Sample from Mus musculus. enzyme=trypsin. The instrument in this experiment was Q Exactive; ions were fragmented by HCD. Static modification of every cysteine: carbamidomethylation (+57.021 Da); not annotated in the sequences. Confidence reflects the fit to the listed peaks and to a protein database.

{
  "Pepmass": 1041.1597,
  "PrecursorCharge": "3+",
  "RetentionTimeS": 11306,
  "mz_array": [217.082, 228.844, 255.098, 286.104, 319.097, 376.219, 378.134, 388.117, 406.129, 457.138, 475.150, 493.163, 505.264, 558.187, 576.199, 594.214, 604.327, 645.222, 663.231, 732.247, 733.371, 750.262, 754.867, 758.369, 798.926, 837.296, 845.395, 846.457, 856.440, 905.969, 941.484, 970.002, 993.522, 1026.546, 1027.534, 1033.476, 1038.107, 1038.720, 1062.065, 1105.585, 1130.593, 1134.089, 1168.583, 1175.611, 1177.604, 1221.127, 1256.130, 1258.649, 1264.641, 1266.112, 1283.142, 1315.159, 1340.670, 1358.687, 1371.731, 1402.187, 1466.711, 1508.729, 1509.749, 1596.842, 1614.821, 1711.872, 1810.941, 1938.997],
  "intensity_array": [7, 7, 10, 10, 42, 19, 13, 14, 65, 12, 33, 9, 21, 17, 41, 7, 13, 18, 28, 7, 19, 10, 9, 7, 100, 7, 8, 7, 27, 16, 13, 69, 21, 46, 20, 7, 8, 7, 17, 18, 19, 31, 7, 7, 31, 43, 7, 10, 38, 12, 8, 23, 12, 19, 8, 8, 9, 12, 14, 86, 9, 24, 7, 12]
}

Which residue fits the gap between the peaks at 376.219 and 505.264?
Measured gap 129.045 versus residue mass 129.043: a match to glutamate (E).

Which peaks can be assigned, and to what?
* 217.082 = internal-ES
* 255.098 = b2-CH4SO
* 319.097 = b2
* 376.219 = y3
* 378.134 = a3
* 388.117 = b3-H2O
* 406.129 = b3
* 475.150 = b4-H2O
* 493.163 = b4
* 505.264 = y4
* 576.199 = b5-H2O
* 594.214 = b5
* 604.327 = y5
* 663.231 = b6-H2O
* 733.371 = y6
* 750.262 = b7-H2O
* 798.926 = y13++
* 837.296 = b8-H2O
* 846.457 = y7
* 856.440 = y14++
* 905.969 = y15++
* 941.484 = y16++
* 970.002 = y17++
* 993.522 = y8
* 1026.546 = y18++
* 1062.065 = y19++
* 1105.585 = y20++
* 1130.593 = y9
* 1134.089 = y21++
* 1177.604 = y22++
* 1221.127 = y23++
* 1256.130 = y24-NH3++
* 1258.649 = y10
* 1264.641 = y24++
* 1315.159 = y25++
* 1358.687 = y26++
* 1371.731 = y11
* 1402.187 = y27++
* 1466.711 = y28++
* 1596.842 = y13
* 1711.872 = y14
* 1810.941 = y15
* 1938.997 = y17

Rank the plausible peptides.
[Acetyl]-M[Oxidation]ESSTSSSGSALGAVDPQLQHFIEVETQK - near certain, 99%

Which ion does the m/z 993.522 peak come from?
Ion y8 is the peak at m/z 993.522: the last 8 residues (FIEVETQK), charge 1+.

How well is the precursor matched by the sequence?
Compared with the calculated m/z (1041.1592), the error amounts to +0.5 ppm.